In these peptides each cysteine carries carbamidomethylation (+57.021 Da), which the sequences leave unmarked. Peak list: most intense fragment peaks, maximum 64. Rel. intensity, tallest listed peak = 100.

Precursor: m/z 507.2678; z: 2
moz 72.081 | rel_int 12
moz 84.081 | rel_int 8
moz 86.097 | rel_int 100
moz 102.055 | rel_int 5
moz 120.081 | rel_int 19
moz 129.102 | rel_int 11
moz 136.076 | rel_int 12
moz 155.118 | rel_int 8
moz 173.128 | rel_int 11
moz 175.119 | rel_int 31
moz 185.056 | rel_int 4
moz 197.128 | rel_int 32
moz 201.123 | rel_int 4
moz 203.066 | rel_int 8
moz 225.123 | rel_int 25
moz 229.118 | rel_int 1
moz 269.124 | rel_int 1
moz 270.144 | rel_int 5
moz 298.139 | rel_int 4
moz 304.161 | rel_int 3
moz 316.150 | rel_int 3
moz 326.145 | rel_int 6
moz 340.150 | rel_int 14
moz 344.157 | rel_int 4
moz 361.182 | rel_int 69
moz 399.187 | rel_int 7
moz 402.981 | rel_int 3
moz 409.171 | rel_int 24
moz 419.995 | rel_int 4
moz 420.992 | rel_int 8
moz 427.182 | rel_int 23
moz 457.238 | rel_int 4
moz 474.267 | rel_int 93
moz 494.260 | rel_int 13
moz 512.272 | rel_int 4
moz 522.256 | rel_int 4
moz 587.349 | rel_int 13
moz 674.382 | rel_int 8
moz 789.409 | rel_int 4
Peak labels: y1 at 175.119 | y2 at 304.161 | y3 at 361.182 | y4 at 474.267 | y5 at 587.349 | y6 at 674.382 | y7 at 789.409 | b2 at 225.123 | b3 at 340.150 | b4 at 427.182 | y3-NH3 at 344.157 | y4-NH3 at 457.238 | b4-H2O at 409.171 | b5-H2O at 522.256 | a2 at 197.128 | a4 at 399.187 | int(SI-CO) at 173.128 | int(DS-H2O) at 185.056 | int(SI) at 201.123 | int(DS) at 203.066 | int(LD) at 229.118 | int(LDS-H2O) at 298.139 | int(LDS) at 316.150 | Imm-L/I at 86.097 | Imm-E at 102.055
Possible sequences:
- [-17.0265]-QLDSILGER: about even, 50%
- [-17.0265]-QLDSLLGER: about even, 50%
Leucine and isoleucine cannot be told apart here.

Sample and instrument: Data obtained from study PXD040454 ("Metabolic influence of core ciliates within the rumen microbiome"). Biological source: Capra hircus. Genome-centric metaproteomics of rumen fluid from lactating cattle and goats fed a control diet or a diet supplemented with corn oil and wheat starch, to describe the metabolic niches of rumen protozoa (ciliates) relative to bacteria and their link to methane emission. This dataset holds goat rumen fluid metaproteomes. Recorded for this sample: material: rumen fluid. The proteins underwent trypsin digestion. Data acquired on Q Exactive HF.